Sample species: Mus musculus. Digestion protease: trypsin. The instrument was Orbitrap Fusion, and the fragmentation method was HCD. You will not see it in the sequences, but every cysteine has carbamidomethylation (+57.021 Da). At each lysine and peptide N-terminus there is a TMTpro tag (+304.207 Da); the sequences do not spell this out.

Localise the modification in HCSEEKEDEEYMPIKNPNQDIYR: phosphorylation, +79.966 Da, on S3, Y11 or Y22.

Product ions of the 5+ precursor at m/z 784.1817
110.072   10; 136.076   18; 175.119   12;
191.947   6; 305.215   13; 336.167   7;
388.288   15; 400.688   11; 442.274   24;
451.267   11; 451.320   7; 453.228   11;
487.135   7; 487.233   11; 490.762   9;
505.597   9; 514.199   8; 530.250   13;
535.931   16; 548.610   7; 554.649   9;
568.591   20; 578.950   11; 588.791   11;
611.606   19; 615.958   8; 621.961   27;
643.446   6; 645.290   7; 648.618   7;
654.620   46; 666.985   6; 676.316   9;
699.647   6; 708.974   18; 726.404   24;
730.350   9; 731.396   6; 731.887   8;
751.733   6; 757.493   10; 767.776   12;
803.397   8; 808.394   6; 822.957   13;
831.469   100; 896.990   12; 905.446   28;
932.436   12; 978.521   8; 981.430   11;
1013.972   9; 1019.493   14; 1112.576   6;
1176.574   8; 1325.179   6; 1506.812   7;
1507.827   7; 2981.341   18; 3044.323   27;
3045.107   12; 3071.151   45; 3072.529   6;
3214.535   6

Evidence: b8 3+ at 568.591, b9 3+ at 611.606 and b10 3+ at 654.620. Fits S3. Does not fit Y11. Evidence: b10 3+ at 654.620, y11 2+ at 831.469 and y7 at 905.446. Fits S3. Does not fit Y22. The modification sits at S3, so the peptide is HCS[Phospho]EEKEDEEYMPIKNPNQDIYR.

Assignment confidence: very strong, 99%
Identified fragments:
| m/z | ion |
|---|---|
| 175.119 | y1 |
| 451.267 | y3 |
| 808.394 | y6 |
| 905.446 | y7 |
| 453.228 | y7 2+ |
| 1019.493 | y8 |
| 726.404 | y9 2+ |
| 831.469 | y11 2+ |
| 554.649 | y11 3+ |
| 896.990 | y12 2+ |
| 978.521 | y13 2+ |
| 442.274 | b1 |
| 514.199 | b5 2+ |
| 730.350 | b6 2+ |
| 487.233 | b6 3+ |
| 530.250 | b7 3+ |
| 568.591 | b8 3+ |
| 611.606 | b9 3+ |
| 981.430 | b10 2+ |
| 654.620 | b10 3+ |
| 708.974 | b11 3+ |
| 822.957 | y11-NH3 2+ |
| 336.167 | b3-H3PO4 2+ |
| 400.688 | b4-H3PO4 2+ |
| 803.397 | b8-H3PO4 2+ |
| 932.436 | b10-H3PO4 2+ |
| 1013.972 | b11-H3PO4 2+ |
| 643.446 | int PIK |
| 757.493 | int PIKN |
| 110.072 | imm. H |
| 136.076 | imm. Y |
| 305.215 | intact tag |